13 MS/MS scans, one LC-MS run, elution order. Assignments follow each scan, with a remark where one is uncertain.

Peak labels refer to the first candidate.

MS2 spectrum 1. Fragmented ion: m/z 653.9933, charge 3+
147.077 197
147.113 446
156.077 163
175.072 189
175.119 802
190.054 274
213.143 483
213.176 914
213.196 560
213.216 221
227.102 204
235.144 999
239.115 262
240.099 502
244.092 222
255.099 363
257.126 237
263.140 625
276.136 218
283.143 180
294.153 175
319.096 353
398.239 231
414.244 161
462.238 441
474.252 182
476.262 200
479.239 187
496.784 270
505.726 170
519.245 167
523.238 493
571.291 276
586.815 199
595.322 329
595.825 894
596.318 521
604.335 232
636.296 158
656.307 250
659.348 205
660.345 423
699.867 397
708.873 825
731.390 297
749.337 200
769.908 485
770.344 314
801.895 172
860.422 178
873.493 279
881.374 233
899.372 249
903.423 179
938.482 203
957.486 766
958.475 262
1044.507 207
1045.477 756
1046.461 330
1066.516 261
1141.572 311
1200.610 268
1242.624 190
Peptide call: not identified

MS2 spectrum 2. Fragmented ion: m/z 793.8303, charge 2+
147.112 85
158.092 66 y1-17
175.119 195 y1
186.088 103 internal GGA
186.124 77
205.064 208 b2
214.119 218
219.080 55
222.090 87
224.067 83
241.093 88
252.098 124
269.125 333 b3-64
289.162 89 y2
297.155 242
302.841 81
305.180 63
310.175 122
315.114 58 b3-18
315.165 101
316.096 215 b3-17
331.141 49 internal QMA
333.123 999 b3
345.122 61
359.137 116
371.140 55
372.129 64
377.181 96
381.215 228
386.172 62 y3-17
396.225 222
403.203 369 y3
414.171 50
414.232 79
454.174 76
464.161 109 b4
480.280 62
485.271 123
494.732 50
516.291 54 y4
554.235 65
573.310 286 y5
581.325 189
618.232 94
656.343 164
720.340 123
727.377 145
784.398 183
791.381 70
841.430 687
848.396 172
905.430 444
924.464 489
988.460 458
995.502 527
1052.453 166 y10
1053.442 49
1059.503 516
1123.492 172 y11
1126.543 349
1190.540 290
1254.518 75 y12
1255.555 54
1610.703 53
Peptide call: M(+15.99)GQMAM(+31.99)GGAMGINNR
ID confidence: 65%
Alternatives: M(+15.99)GQMAMGGAM(+31.99)GINNR (20%)

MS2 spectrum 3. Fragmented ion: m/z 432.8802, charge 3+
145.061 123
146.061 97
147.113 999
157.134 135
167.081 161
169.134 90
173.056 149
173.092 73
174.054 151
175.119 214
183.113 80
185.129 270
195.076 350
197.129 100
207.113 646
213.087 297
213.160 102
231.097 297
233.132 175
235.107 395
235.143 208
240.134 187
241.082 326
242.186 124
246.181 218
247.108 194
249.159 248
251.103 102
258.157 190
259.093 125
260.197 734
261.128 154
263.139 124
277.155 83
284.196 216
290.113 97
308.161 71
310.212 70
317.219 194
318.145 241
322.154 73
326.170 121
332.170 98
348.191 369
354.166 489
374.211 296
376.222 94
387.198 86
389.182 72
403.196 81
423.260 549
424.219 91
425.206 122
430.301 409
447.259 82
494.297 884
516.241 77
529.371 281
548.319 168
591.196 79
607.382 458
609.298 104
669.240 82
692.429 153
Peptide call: no reliable match

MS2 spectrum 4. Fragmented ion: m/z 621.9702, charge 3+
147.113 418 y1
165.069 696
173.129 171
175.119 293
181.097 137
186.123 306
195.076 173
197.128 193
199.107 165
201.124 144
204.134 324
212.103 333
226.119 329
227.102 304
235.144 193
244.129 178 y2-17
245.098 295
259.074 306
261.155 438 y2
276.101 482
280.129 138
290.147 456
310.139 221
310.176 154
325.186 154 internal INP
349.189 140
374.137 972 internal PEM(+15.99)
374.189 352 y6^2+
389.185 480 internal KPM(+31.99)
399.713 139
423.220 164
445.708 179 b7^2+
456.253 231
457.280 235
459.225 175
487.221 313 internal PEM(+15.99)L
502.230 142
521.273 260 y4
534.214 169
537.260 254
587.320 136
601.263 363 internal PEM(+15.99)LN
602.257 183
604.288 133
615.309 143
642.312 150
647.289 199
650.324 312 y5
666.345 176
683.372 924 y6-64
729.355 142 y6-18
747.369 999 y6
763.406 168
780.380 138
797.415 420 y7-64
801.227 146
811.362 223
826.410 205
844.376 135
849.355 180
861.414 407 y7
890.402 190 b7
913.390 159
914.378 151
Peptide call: MQLKPM(+31.99)EINPEM(+15.99)LNK
ID confidence: 50%
Alternatives: M(+31.99)QLKPMEINPEM(+15.99)LNK (35%)

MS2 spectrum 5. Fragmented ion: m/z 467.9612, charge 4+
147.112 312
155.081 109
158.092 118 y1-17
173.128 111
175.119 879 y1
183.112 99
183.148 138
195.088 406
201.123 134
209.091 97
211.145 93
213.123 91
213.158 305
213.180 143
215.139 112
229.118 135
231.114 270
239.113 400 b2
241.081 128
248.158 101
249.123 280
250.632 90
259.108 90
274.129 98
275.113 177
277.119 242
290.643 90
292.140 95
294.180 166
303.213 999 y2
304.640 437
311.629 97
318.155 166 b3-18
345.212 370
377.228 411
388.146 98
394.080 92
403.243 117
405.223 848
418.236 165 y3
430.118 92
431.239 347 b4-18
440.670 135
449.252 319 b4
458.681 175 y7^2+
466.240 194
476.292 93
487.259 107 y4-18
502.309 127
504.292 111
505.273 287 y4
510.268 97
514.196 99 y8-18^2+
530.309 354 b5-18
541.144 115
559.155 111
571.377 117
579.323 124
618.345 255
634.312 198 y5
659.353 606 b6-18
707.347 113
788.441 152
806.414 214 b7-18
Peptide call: HTPLVEFEEEESDKR + an aluminium ion in place of three protons (+23.958 Da) (site open)
ID confidence: 90%

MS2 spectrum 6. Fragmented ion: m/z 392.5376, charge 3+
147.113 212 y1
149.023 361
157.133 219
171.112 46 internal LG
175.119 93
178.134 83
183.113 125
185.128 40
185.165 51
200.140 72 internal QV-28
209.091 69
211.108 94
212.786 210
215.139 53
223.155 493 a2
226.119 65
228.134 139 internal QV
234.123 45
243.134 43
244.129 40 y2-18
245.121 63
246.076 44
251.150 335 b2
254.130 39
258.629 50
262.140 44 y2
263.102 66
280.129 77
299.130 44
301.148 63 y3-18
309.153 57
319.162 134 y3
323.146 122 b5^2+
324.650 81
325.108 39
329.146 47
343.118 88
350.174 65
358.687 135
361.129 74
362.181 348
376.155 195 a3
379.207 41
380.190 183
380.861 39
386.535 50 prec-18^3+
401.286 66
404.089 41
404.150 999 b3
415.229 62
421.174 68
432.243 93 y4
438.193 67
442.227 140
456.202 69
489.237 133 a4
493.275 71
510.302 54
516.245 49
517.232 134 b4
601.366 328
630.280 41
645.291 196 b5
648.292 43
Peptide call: HIEIQVLGDK with an aluminium ion in place of three protons (+23.958 Da); the site is not settled
ID confidence: 90%

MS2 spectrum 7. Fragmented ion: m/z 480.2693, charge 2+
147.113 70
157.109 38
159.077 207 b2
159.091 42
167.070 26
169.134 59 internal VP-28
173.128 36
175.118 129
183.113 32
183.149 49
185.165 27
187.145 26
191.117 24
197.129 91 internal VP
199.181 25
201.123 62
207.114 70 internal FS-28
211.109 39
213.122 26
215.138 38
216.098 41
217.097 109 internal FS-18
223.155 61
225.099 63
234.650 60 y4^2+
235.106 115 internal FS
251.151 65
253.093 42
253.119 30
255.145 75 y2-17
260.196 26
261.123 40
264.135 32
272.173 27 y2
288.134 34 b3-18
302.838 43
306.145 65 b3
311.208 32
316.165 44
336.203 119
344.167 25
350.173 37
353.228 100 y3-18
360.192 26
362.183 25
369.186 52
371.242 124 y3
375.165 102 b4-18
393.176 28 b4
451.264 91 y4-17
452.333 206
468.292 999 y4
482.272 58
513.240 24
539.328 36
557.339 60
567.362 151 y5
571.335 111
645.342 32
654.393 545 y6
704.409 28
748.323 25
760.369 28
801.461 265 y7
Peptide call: SAFSVPVRP
ID confidence: 99%

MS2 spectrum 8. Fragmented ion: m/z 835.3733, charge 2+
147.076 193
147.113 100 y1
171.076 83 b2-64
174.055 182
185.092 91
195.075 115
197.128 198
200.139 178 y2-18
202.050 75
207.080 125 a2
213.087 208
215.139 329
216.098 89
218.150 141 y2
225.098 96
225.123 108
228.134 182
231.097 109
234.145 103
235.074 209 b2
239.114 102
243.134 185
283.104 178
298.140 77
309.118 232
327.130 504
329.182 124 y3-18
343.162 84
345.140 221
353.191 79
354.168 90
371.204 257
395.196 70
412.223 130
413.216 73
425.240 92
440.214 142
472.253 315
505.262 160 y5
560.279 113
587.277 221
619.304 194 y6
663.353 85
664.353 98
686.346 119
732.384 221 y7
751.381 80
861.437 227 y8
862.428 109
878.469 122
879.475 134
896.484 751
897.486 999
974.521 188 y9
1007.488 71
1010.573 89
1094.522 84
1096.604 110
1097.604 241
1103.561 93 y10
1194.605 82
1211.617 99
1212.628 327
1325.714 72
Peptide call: M(+15.99)SGGW(+31.99)ELELNGTEAK
ID confidence: 85%

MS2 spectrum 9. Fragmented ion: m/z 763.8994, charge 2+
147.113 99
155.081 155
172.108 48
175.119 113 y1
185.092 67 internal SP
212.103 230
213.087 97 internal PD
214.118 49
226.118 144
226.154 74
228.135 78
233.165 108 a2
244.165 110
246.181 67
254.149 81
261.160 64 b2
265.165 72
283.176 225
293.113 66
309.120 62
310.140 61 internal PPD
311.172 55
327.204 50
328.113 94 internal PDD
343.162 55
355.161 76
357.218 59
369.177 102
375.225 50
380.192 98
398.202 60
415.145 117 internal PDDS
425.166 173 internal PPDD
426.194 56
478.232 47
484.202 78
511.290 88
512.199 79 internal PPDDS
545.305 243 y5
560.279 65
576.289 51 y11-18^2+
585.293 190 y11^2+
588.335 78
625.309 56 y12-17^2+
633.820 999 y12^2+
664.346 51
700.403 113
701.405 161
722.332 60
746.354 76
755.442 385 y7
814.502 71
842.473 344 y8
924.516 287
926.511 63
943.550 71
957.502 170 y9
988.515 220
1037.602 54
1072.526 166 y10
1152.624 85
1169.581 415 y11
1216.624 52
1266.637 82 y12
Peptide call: LFPPDDSPLPVSSR
ID confidence: 90%

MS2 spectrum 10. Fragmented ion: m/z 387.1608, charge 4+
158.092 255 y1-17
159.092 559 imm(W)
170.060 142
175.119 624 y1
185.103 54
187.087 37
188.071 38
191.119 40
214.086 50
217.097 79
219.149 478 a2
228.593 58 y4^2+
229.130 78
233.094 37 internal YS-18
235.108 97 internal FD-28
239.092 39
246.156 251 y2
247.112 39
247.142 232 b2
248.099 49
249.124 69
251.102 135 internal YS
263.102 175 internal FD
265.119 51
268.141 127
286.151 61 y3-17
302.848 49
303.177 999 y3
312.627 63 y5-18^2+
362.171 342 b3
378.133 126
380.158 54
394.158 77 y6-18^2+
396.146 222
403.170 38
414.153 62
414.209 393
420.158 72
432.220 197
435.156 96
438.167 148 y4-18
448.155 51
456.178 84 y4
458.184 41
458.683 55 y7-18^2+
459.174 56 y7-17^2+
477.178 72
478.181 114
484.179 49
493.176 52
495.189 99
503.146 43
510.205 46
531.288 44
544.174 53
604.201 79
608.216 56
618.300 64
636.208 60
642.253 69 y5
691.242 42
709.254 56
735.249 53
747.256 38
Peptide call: VFDYSEYWEGAR, carrying an aluminium ion in place of three protons (+23.958 Da) at an undetermined site
ID confidence: 90%

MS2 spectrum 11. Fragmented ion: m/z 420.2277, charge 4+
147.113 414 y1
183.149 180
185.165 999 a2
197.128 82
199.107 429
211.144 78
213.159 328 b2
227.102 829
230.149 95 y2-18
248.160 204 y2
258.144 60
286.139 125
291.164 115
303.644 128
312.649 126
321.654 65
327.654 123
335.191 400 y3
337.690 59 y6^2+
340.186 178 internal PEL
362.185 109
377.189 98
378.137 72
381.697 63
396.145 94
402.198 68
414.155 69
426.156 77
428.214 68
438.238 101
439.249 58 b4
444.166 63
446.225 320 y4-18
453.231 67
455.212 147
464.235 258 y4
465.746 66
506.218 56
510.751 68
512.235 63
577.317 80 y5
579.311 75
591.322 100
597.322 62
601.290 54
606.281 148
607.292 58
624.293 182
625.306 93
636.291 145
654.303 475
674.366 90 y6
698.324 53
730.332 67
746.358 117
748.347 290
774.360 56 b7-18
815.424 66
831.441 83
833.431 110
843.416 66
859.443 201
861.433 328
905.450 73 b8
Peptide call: LVPELDTIVPLESTK plus an aluminium ion in place of three protons (+23.958 Da), site not determined
ID confidence: 90%

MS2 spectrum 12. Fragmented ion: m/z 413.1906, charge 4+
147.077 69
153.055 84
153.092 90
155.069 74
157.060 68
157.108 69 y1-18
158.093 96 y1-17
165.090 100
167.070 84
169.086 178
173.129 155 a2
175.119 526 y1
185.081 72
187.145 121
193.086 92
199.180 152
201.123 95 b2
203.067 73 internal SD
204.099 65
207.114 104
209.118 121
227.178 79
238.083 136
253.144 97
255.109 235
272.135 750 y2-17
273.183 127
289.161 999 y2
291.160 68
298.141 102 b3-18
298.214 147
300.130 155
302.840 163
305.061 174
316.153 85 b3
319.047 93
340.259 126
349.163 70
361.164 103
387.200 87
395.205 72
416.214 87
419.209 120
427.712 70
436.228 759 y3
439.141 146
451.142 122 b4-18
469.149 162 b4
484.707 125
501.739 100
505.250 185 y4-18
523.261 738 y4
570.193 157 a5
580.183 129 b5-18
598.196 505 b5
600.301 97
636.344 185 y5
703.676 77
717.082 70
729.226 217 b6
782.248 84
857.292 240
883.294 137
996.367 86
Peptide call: LSDEEMATILSFNR, carrying an aluminium ion in place of three protons (+23.958 Da) at an undetermined site
ID confidence: 90%

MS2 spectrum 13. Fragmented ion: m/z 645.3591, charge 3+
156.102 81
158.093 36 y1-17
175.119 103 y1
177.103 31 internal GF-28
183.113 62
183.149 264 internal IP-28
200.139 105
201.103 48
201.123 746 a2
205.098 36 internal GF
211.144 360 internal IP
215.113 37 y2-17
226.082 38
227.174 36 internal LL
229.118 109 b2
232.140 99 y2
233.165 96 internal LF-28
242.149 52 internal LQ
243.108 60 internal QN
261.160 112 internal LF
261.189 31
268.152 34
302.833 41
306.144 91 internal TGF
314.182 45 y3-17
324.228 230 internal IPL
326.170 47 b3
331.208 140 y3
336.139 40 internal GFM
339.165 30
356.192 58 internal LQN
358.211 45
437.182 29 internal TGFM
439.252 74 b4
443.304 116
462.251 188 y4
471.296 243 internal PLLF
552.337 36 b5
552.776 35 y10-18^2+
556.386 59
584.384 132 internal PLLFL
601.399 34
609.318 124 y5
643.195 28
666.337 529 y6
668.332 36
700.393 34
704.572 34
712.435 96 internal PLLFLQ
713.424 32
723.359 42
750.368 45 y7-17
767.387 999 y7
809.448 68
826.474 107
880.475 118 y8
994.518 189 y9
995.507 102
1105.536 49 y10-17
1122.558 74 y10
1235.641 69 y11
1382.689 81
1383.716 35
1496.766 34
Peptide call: N(+0.98)IPLLFLQNITGFMVGR
ID confidence: 98%

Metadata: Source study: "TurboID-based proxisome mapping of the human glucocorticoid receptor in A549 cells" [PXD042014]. Sample: Homo sapiens. Recorded for this sample: strain: A549; material: cells; extract: streptavidin pull-down of biotinylated proteins. Proteins were proteolysed with trypsin. Measured on Q Exactive HF (HCD).